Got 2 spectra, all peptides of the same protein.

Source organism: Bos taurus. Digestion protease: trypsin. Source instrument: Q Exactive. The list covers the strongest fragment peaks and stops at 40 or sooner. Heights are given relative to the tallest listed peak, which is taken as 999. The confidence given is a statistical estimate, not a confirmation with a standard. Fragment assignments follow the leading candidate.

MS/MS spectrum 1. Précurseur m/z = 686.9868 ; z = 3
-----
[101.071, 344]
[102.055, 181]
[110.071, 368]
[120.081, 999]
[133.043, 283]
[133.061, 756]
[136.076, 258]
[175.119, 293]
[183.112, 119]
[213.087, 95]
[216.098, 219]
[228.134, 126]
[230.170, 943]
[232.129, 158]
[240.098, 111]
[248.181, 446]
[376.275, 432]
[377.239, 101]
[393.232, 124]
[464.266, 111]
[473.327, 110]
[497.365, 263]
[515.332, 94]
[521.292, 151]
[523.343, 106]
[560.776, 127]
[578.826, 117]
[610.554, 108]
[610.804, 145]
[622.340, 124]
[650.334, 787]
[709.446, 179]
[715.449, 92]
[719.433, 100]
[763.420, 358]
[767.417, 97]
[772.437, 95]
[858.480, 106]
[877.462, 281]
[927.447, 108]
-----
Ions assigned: 101.071 (imm. Q) | 102.055 (imm. E) | 120.081 (imm. F) | 133.043 (imm. C(cam)) | 133.061 (y_1) | 230.170 (whole tag) | 232.129 (y_2) | 377.239 (b_1) | 464.266 (b_2) | 521.292 (b_3) | 622.340 (a_4) | 650.334 (b_4) | 763.420 (b_5) | 877.462 (b_6)
Ranking: {"(+229.16)-FSGELNNEGC(+57.02)FSQQVN": 0.99}

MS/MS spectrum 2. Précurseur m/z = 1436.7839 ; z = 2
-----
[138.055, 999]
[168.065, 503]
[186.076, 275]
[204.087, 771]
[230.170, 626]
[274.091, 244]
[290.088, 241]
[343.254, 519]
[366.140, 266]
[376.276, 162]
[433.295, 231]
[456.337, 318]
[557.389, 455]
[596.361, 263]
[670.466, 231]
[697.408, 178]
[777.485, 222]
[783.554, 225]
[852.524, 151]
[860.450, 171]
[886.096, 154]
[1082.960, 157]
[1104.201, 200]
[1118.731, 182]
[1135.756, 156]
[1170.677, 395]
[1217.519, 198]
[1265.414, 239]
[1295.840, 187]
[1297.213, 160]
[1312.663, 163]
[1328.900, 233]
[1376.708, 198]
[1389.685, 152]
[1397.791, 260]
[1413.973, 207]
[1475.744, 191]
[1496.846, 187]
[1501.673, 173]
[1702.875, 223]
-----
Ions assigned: 230.170 (whole tag) | 343.254 (b_1) | 376.276 (y_1) | 433.295 (y_2) | 456.337 (b_2) | 557.389 (b_3) | 596.361 (y_3) | 670.466 (b_4) | 697.408 (y_4) | 783.554 (b_5) | 1170.677 (b_8) | 1376.708 (y_10) | 1397.791 (b_10)
Ranking: {"(+229.16)-IITILEEEVQVSVC(+57.02)GLYTYGK(+229.16)": 0.90}

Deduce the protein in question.
Alpha-2-macroglobulin (A2M, Q7SIH1).